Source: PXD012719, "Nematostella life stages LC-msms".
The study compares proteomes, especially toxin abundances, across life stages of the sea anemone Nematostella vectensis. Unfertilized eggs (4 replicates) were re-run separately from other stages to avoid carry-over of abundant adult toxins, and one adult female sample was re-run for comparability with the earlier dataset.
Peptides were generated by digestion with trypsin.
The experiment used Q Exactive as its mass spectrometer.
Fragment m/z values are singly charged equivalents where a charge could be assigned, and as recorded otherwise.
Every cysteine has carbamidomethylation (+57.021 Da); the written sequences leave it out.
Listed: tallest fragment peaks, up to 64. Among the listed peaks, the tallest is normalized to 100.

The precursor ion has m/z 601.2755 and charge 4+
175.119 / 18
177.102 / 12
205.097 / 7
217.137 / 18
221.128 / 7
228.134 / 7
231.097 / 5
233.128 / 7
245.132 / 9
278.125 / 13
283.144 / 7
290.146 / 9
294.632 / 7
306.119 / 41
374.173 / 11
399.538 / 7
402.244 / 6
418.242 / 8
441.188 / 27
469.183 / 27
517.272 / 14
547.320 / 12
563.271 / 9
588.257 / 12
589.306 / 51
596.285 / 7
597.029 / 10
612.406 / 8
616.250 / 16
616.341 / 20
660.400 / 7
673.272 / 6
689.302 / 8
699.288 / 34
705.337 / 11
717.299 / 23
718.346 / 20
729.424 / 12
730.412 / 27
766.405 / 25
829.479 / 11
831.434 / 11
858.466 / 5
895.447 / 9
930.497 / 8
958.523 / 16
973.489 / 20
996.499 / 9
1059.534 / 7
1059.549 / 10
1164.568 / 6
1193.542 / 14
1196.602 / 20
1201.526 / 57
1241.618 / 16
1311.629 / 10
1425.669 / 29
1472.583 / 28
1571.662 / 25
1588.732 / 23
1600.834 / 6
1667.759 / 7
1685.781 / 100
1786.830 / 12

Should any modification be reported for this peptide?
Yes, record cyclisation to pyroglutamate on the N-terminus.

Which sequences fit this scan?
{"(-17.03)-QGHYFTPYNDHEVLEGNKDR": "99%"}

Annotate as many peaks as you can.
175.119 [y1]; 278.125 [a3]; 290.146 [y2]; 306.119 [b3]; 399.538 [y10+++]; 418.242 [y3]; 441.188 [a4]; 469.183 [b4]; 588.257 [a5]; 589.306 [y5]; 596.285 [y15+++]; 616.250 [b5]; 689.302 [a6]; 699.288 [b6-H2O]; 717.299 [b6]; 718.346 [y6]; 831.434 [y7]; 930.497 [y8]; 1059.549 [y9]; 1196.602 [y10]; 1311.629 [y11]; 1425.669 [y12]; 1472.583 [b12]; 1571.662 [b13]; 1588.732 [y13]; 1667.759 [y14-H2O]; 1685.781 [y14]; 1786.830 [y15]

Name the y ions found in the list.
y1, y2, y3, y5, y6, y7, y8, y9, y10, y11, y12, y13, y14 and y15.

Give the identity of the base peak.
m/z 1685.781 is due to y14, that is, the last 14 residues (PYNDHEVLEGNKDR), charge 1+.

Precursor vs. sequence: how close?
The expected m/z is 601.2754, making the error +0.2 ppm.